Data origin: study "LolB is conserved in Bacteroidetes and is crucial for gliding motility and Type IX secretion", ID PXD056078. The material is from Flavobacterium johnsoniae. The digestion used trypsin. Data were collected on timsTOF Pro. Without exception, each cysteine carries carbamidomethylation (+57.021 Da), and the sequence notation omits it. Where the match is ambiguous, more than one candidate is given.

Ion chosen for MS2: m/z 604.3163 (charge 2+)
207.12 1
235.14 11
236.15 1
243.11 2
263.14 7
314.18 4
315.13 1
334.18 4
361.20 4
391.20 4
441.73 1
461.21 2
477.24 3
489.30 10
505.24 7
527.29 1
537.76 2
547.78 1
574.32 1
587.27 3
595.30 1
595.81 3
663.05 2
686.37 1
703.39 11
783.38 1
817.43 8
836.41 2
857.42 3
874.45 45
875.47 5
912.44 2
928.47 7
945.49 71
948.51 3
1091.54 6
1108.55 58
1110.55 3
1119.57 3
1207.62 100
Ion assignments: y2 +WR (361.20), y3 +K (489.30), y5 +VD (703.39), y6 +N (817.43), y7 +G (874.45), y8 +A (945.49), y9 +Y (1108.55), b2 +VY (263.14), b3 +A (334.18), b4 +G (391.20), b5 +N (505.24), y5-NH3 (686.37), y7-NH3 (857.42), y8-NH3 (928.47), y9-NH3 (1091.54), a2 (235.14), prec-H2O++ (595.30), prec (1207.62), internal-AGN (243.11)
Peptide call: VYAGNVDKWR
Match confidence: secure
Precursor mass error: +2.9 ppm
Backbone bonds with an ion: 7 of 9
Species: Flavobacterium johnsoniae
Neutral mass: 1206.618 Da
Residues whose order the peaks leave open: V6-D7, W9-R10